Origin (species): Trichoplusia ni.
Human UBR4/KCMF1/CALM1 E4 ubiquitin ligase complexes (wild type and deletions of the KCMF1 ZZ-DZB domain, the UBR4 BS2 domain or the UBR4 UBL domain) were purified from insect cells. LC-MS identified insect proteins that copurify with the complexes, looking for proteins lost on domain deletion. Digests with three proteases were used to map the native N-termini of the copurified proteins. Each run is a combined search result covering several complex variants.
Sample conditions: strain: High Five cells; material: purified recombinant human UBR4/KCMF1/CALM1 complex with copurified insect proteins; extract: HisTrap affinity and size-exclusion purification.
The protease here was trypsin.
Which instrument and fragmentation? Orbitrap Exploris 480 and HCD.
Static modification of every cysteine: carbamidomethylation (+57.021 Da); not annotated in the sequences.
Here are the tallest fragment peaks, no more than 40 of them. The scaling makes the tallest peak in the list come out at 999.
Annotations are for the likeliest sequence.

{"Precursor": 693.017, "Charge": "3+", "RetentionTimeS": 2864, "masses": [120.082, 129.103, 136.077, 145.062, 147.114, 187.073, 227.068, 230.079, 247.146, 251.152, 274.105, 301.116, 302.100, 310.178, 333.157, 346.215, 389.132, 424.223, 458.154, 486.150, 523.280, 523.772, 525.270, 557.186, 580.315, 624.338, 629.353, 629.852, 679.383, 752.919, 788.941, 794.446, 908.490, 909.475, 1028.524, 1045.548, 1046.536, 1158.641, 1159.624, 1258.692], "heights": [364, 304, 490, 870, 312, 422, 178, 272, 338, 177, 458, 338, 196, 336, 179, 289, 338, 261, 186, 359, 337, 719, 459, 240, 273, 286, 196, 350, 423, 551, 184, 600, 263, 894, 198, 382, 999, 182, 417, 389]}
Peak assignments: 147.11 y1, 310.18 y2, 424.22 y3, 525.27 y4, 624.34 y5, 794.45 y7, 908.49 y8, 1045.55 y9, 523.28 y9 2+, 1158.64 y10, 629.35 y11 2+, 145.06 b2, 274.11 b3, 389.13 b4, 129.10 y1-H2O, 1028.52 y9-NH3, 486.15 b5-NH3, 557.19 b6-NH3, 187.07 internal GE, 230.08 internal DN, 247.15 internal FV, 251.15 internal IH, 301.12 internal DNA, 302.10 internal GED, 333.16 internal NAF, 346.22 internal FVV, 120.08 F immonium, 136.08 Y immonium
Candidate sequences:
#1 SGEDNAFVVIHNGIVTNYK | secure, 99%
Mods: none
Cleavages seen: 13 of 18
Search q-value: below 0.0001
From protein: glutamine--fructose-6-phosphate transaminase (isomerizing) (LOC113492741, A0A7E5VD55)
Measured neutral mass: 2076.029 Da
Residues the ladder does not order: S1-G2, N5-V8, G13-I14